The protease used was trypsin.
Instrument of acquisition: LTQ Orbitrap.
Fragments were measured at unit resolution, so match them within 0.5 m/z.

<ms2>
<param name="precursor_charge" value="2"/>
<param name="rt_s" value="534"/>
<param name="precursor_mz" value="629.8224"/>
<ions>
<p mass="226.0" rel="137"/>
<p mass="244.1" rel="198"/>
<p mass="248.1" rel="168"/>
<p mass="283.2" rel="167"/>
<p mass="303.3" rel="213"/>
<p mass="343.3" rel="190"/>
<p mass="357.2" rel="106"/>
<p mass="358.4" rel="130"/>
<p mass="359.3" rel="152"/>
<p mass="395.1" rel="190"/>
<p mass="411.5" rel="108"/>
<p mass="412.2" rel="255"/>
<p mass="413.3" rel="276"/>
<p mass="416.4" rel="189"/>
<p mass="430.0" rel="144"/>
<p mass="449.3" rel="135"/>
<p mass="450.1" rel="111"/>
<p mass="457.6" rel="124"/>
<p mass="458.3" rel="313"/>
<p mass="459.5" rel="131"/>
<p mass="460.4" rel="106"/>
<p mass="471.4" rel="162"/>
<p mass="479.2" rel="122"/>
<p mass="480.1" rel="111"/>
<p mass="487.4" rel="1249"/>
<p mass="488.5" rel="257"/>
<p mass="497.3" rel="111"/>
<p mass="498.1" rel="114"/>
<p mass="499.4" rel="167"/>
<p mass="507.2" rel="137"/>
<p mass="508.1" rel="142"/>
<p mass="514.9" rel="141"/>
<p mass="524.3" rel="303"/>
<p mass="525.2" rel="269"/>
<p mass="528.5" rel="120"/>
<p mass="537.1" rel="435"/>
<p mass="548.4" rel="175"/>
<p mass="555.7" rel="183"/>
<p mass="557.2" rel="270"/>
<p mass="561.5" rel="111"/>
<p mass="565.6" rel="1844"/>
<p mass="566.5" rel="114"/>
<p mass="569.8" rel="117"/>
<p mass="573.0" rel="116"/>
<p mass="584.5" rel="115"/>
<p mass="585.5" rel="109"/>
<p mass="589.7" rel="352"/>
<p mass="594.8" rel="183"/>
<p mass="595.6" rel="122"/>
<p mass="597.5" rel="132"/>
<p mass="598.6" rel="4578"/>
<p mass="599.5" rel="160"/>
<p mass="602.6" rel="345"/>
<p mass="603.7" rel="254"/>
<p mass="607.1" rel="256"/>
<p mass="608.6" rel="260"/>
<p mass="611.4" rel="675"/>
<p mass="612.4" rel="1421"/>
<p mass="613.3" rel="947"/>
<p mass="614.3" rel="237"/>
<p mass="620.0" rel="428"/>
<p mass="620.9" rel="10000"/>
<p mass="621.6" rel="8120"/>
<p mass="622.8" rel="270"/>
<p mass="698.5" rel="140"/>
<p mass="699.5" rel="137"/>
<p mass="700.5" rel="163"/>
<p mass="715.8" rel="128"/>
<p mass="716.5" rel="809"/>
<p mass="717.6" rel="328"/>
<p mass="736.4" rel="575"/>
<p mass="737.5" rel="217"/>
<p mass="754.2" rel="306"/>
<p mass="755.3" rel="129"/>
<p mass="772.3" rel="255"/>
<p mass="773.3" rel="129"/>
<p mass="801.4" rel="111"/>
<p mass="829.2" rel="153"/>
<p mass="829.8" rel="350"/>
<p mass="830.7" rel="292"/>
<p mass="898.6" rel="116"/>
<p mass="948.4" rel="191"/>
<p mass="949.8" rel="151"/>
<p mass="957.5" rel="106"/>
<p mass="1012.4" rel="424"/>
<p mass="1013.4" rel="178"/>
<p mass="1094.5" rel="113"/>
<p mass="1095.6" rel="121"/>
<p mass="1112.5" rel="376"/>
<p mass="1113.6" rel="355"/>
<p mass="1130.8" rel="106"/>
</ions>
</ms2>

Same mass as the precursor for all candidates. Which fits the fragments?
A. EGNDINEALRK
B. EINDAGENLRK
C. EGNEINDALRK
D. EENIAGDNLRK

C
Matched b and y ions by option: 9 for A, 8 for B, 14 for C and 7 for D.

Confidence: very high
Interpreted peaks: p-H2O 2+ 620.9 | y10 2+ 565.6 | y4 487.4 | y6 716.5 | y9 2+ 537.1 | y7 829.8 | y5 602.6 | y6 iso1 717.6 | b4-NH3 413.3 | y4 iso1 488.5 | b4-H2O 412.2 | b7 772.3 | y2 303.3 | b7 iso1 773.3